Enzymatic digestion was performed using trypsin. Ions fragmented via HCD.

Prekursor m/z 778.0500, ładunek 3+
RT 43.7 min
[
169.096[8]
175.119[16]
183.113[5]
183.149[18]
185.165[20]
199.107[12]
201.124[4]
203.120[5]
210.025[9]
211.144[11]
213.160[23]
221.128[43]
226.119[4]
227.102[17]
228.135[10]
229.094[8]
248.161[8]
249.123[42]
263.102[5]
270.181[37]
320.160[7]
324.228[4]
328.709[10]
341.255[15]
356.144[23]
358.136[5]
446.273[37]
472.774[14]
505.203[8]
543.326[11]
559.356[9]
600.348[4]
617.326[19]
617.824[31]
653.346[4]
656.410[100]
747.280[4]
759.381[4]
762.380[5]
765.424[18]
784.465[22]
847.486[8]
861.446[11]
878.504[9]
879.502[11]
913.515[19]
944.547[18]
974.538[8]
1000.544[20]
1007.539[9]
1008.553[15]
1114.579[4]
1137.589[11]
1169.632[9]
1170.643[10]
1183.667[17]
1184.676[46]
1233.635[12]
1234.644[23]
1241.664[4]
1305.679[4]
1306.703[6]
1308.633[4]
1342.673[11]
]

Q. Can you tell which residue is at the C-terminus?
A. Leucine or isoleucine, L/I.

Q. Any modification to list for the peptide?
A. Yes. Present: carbamidomethylation on C6.

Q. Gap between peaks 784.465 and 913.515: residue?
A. Spacing 129.050 -> glutamate (E), residue mass 129.043.

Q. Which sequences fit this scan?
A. FDGNAC[Carbamidomethyl]VILNNNSEQPIGTRI [near certain]

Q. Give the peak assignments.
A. b2 (263.102); y6 2+ (328.709); internal DGNA (358.136); y4 (446.273); b5 (505.203); y5 (559.356); y6 (656.410); b7-NH3 (747.280); y7 (784.465); y8 (913.515); y9 (1000.544); y10 (1114.579); y12 (1342.673)

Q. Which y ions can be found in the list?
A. y4, y5, y6, y7, y8, y9, y10 and y12.

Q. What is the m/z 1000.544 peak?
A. Ion y9 is the peak at m/z 1000.544: the last 9 residues (SEQPIGTRI), charge 1+.

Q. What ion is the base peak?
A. Ion y6 is the peak at m/z 656.410: the last 6 residues (PIGTRI), charge 1+.

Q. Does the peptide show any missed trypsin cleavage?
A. 1, on the C-terminal side of R20.